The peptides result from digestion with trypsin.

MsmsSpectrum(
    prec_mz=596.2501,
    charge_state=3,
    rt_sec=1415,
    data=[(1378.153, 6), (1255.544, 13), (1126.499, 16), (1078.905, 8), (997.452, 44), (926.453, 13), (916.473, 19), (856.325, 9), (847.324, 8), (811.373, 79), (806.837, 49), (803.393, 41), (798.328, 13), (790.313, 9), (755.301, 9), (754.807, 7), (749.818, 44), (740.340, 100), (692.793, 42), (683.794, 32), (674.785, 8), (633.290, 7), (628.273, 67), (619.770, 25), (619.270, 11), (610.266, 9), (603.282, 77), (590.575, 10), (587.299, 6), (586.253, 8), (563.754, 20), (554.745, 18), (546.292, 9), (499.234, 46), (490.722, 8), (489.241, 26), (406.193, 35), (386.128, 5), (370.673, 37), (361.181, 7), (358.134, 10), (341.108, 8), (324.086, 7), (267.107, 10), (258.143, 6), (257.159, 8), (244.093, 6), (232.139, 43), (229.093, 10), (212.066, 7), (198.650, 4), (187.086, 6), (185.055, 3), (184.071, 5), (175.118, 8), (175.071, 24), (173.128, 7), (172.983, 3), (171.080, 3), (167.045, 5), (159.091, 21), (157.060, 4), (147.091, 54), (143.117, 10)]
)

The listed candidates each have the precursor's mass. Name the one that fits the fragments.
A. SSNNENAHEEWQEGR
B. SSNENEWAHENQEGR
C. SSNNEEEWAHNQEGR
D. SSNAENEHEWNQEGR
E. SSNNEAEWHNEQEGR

Candidate C. The b and y ions that match come to 10 for A, 13 for B, 19 for C, 8 for D and 10 for E.

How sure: 99%
Peak labels: 157.060 = b2-H2O, 159.091 = imm W, 175.071 = b2, 175.118 = y1, 229.093 = internal NN, 232.139 = y2, 244.093 = internal NE, 358.134 = internal NNE, 361.181 = y3, 370.673 = y6^2, 386.128 = b4-NH3, 406.193 = y7^2, 489.241 = y4, 490.722 = y8-NH3^2, 499.234 = y8^2, 554.745 = y9-H2O^2, 563.754 = y9^2, 586.253 = y5-NH3, 590.575 = parent-NH3^3, 603.282 = y5, 619.270 = y10-H2O^2, 628.273 = y10^2, 683.794 = y11-H2O^2, 692.793 = y11^2, 740.340 = y6, 749.818 = y12^2, 798.328 = y13-NH3^2, 806.837 = y13^2, 811.373 = y7, 997.452 = y8, 1126.499 = y9, 1255.544 = y10